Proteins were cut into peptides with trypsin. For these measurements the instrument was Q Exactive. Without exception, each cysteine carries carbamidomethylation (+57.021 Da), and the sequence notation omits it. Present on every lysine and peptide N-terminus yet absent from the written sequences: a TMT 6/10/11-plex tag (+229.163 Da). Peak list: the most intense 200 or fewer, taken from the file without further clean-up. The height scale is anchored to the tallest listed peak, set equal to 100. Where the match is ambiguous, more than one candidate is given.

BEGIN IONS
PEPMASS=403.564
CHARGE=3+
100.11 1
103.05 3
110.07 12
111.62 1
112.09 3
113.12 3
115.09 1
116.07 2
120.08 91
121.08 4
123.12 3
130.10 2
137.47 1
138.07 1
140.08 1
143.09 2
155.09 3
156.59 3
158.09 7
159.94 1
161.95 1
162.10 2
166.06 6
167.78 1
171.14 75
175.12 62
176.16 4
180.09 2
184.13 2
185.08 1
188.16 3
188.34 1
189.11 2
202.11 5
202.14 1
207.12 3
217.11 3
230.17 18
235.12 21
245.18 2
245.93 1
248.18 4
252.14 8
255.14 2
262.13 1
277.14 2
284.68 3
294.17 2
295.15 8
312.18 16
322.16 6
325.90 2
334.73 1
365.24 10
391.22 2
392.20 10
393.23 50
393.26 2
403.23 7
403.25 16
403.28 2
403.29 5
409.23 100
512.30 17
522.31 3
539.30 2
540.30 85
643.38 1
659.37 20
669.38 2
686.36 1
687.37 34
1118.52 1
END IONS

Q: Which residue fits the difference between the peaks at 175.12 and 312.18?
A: The two peaks differ by 137.06; this matches histidine (H), residue mass 137.06.

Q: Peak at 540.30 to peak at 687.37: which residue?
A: The spacing of 147.07 matches phenylalanine (F), whose residue mass is 147.07.

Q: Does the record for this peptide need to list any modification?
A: No, there is none to report.

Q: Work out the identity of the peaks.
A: 175.12 -> y_1 +R, 312.18 -> y_2 +H, 156.59 -> y_2^2+, 409.23 -> y_3 +P, 522.31 -> y_4 +I, 669.38 -> y_5 +F, 393.23 -> b_1 +Y, 540.30 -> b_2 +F, 687.37 -> b_3 +F, 158.09 -> y_1-NH3, 294.17 -> y_2-H2O, 295.15 -> y_2-NH3, 391.22 -> y_3-H2O, 392.20 -> y_3-NH3, 365.24 -> a_1, 512.30 -> a_2, 659.37 -> a_3, 207.12 -> int PH-CO, 235.12 -> int PH, 110.07 -> H immonium, 112.09 -> R-NH3 immonium, 120.08 -> F immonium, 230.17 -> cleaved tag, 121.08 -> F immonium isotope

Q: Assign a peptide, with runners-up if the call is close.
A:
  YFFIPHR 0.99